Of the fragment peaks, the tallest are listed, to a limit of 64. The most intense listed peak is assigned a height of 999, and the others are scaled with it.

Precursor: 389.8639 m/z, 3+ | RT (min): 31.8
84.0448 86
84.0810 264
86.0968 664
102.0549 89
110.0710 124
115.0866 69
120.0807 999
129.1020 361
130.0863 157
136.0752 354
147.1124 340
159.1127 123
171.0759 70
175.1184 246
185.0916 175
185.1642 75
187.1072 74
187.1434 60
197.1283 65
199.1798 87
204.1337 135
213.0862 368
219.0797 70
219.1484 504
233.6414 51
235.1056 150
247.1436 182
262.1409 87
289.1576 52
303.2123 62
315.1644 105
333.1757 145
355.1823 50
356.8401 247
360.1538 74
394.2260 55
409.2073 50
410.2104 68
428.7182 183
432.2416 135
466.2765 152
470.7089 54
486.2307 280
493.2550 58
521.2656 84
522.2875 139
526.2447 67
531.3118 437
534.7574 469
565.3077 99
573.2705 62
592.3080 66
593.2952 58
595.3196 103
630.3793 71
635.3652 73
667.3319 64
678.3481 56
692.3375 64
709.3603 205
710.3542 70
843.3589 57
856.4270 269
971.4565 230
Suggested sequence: VPDFNEYRK
Certainty: very high, 99%
Formula: C53H78N14O16 | Theoretical neutral mass: 1166.5720 Da | Precursor mass error: -1.8 ppm | Explained intensity: 51% | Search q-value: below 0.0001 | Protein match: Cytochrome b-c1 complex subunit Rieske, mitochondrial (100114128, A0A7M6UG90) | Protein positions: 87-95 | Protein's organism: Nasonia vitripennis | Precursor neutral mass: 1166.570 Da | Order not fixed by the main ion series: none
What each peak is:
84.0448 86 imm(E-H2O)
84.0810 264 imm(K-NH3)
86.0968 664 unassigned
102.0549 89 imm(E)
110.0710 124 unassigned
115.0866 69 unassigned
120.0807 999 imm(F)
129.1020 361 y1-H2O
130.0863 157 y1-NH3
136.0752 354 imm(Y)
147.1124 340 y1
159.1127 123 unassigned
171.0759 70 unassigned
175.1184 246 unassigned
185.0916 175 unassigned
185.1642 75 unassigned
187.1072 74 unassigned
187.1434 60 unassigned
197.1283 65 b2
199.1798 87 unassigned
204.1337 135 unassigned
213.0862 368 unassigned
219.0797 70 unassigned
219.1484 504 unassigned
233.6414 51 y3^2
235.1056 150 unassigned
247.1436 182 unassigned
262.1409 87 unassigned
289.1576 52 y4-H2O^2
303.2123 62 y2
315.1644 105 unassigned
333.1757 145 unassigned
355.1823 50 y5^2
356.8401 247 y8^3
360.1538 74 internal-PDF
394.2260 55 unassigned
409.2073 50 unassigned
410.2104 68 unassigned
428.7182 183 y6^2
432.2416 135 unassigned
466.2765 152 y3
470.7089 54 unassigned
486.2307 280 y7^2
493.2550 58 unassigned
521.2656 84 unassigned
522.2875 139 unassigned
526.2447 67 y8-NH3^2
531.3118 437 unassigned
534.7574 469 y8^2
565.3077 99 unassigned
573.2705 62 b5
592.3080 66 unassigned
593.2952 58 unassigned
595.3196 103 y4
630.3793 71 unassigned
635.3652 73 unassigned
667.3319 64 unassigned
678.3481 56 unassigned
692.3375 64 y5-NH3
709.3603 205 y5
710.3542 70 unassigned
843.3589 57 unassigned
856.4270 269 y6
971.4565 230 y7

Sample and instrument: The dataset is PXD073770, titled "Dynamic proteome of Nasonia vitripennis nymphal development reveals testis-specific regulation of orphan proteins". The biological material was derived from Nasonia vitripennis. For digestion, trypsin was used. Spectra from Q Exactive HF.